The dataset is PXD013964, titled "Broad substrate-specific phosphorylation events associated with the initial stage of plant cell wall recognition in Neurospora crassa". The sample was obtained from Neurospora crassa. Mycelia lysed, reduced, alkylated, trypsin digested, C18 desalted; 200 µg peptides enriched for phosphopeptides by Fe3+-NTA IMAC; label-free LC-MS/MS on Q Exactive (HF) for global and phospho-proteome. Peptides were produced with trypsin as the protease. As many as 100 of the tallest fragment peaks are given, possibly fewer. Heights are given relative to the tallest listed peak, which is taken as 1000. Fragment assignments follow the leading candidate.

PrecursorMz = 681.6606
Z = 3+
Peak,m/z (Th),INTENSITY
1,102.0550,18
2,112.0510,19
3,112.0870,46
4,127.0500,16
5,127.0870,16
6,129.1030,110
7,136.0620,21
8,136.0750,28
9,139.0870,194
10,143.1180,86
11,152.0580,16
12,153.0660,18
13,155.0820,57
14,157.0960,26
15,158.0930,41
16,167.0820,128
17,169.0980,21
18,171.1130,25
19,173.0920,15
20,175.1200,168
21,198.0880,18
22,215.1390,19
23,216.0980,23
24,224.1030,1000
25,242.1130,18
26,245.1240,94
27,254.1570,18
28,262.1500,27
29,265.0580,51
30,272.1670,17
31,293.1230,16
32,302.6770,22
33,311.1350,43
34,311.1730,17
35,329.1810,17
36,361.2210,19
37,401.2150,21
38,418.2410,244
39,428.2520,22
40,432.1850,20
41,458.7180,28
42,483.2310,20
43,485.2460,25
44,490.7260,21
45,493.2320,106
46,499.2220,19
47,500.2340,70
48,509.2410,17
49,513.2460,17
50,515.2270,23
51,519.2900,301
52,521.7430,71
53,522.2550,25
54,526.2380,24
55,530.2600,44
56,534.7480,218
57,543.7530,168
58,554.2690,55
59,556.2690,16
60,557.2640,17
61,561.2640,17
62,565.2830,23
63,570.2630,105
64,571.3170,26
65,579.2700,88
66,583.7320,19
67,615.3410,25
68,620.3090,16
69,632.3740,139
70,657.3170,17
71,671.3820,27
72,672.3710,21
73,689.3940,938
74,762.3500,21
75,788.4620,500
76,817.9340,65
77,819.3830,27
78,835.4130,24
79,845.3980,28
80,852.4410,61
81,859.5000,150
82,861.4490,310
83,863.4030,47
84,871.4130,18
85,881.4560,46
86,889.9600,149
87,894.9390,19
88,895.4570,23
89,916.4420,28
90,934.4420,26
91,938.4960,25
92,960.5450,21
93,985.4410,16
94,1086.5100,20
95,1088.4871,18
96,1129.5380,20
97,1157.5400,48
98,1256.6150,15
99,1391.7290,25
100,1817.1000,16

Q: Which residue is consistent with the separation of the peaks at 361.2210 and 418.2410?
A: Difference 57.0200, in line with glycine (G) (residue mass 57.0215).

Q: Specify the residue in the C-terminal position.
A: Residue: arginine (R).

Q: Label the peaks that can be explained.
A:
y1 +R	175.1200
y2 +S	262.1500
y3 +V	361.2210
y4 +G	418.2410
y5 +T	519.2900
y6 +L	632.3740
y7 +G	689.3940
y8 +V	788.4620
y9 +A	859.5000
y10 +T	960.5450
y14	1391.7290
y16(2+) +SR	817.9340
y17(2+) +S	861.4490
y18(2+) +G	889.9600
y19(2+) +P	938.4960
b2 +S[Phospho]P	265.0580
y1-NH3	158.0930
y2-NH3	245.1240
y4-NH3	401.2150
y6-NH3	615.3410
y7-H2O	671.3820
y7-NH3	672.3710
y17-H2O(2+)	852.4410
y18-NH3(2+)	881.4560
b2-H3PO4	167.0820
b3-H3PO4	224.1030
b4-H3PO4	311.1350
b6-H3PO4	554.2690
b9-H3PO4	871.4130
b10-H3PO4	985.4410
b10-H3PO4(2+)	493.2320
b11-H3PO4(2+)	543.7530
b11-H2O(2+)	583.7320
b12-H3PO4	1157.5400
b12-H3PO4(2+)	579.2700
b14-H3PO4(2+)	657.3170
internal PG-CO	127.0870
internal VG-CO	129.1030
internal AV-CO	143.1180
internal PG	155.0820
internal VG	157.0960
internal AV	171.1130
internal TA	173.0920
internal NT-H2O	198.0880
internal LT	215.1390
internal NT	216.0980
internal PGS	242.1130
internal TAVG	329.1810
internal PGYN	432.1850
internal PGSSR	485.2460
Imm-R-NH3	112.0870
Imm-Y	136.0750

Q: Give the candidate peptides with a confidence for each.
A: S[Phospho]PGSSRPGYNTAVGLTGVSR (99%)

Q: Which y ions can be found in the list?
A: y1, y2, y3, y4, y5, y6, y7, y8, y9, y10, y14, y16, y17, y18 and y19.